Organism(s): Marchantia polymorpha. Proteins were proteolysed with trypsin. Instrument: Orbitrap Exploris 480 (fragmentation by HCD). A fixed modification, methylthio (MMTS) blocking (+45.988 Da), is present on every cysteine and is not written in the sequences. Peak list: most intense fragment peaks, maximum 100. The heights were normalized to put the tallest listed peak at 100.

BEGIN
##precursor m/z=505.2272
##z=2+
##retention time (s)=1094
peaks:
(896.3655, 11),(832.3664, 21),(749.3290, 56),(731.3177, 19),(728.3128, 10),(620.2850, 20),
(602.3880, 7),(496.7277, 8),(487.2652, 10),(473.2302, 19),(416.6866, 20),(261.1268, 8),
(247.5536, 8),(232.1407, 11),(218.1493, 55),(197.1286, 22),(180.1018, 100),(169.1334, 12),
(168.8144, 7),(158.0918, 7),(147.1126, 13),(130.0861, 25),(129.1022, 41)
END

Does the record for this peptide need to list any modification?
Yes. To be listed: oxidation on M2.

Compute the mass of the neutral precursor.
Taking the proton mass 1.00728 off the m/z and then multiplying by 2 gives 1008.440 Da.

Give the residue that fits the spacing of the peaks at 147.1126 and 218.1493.
They sit 71.0367 apart, and that matches alanine (A) (residue mass 71.0371).

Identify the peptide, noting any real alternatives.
{"LM[Oxidation]EDSAEAK": 0.99}

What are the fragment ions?
129.1022  y1-H2O
130.0861  y1-NH3
147.1126  y1
197.1286  b2-CH4SO
218.1493  y2
261.1268  b2
473.2302  precursor-CH4SO^2
620.2850  y6
728.3128  b7-CH4SO
731.3177  y7-H2O
749.3290  y7
832.3664  y8-CH4SO
896.3655  y8

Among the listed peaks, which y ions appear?
y1, y2, y6, y7 and y8.

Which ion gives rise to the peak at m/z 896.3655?
That's y8 at m/z 896.3655, in other words the last 8 residues (MEDSAEAK), charge 1+.

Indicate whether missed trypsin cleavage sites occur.
No missed cleavages.

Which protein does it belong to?
Uncharacterized protein (AXG93_2175s1180, A0A176W800), residues 149 to 157 (shared; other genes: 1).